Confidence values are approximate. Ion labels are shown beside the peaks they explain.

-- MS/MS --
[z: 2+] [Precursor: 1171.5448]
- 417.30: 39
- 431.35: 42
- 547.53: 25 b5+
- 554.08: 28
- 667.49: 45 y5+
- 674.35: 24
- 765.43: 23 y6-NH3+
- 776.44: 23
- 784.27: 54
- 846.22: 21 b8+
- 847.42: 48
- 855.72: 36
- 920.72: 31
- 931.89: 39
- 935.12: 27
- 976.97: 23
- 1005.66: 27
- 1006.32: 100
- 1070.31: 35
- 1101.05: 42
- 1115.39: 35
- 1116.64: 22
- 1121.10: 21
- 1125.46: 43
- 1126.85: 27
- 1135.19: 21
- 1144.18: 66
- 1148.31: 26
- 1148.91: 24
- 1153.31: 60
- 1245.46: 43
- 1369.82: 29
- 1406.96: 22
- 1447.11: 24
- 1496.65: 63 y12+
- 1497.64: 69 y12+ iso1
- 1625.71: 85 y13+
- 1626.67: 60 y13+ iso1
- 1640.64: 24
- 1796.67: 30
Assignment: AVQFTGIEPDLPEYDFEDTR (0.60)
Precursor neutral mass: 2341.075 Da

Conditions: The sample was sourced from Ceratopteris richardii. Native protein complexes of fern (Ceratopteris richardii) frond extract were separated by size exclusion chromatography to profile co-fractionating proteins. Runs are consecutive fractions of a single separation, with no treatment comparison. The sample was digested using trypsin. Measurements were performed with Orbitrap Fusion as the instrument. Fragments were measured at unit resolution, so match them within 0.5 m/z.